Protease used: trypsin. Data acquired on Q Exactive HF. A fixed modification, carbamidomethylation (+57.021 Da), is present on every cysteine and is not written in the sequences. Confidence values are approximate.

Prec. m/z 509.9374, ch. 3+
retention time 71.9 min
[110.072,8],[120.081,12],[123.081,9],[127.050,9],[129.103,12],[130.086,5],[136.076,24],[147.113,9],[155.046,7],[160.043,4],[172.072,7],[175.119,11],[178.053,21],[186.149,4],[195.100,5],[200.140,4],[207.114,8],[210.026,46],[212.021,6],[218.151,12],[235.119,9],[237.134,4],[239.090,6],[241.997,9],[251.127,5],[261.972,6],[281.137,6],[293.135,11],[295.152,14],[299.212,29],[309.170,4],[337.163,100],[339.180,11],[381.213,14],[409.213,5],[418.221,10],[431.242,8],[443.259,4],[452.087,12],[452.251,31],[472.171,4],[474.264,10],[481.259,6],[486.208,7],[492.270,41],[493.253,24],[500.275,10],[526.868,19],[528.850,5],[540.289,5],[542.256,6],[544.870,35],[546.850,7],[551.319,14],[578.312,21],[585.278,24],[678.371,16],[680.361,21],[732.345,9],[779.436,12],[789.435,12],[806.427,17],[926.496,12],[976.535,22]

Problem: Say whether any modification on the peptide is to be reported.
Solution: No modifications to list.

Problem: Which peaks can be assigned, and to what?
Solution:
m/z 110.072: immonium H
m/z 120.081: immonium F
m/z 129.103: y1-H2O
m/z 130.086: y1-NH3
m/z 136.076: immonium Y
m/z 147.113: y1
m/z 155.046: b2-NH3
m/z 172.072: b2
m/z 200.140: y2-H2O
m/z 218.151: y2
m/z 381.213: y3
m/z 431.242: int PPHV
m/z 452.251: y4
m/z 481.259: int PHVF
m/z 486.208: b5-NH3
m/z 551.319: y5
m/z 578.312: int PPHVF
m/z 585.278: b6-NH3
m/z 680.361: y6
m/z 732.345: b7-NH3
m/z 779.436: y7
m/z 926.496: y8

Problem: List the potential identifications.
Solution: GNPPHVFVEVAYAK
Probability: 99%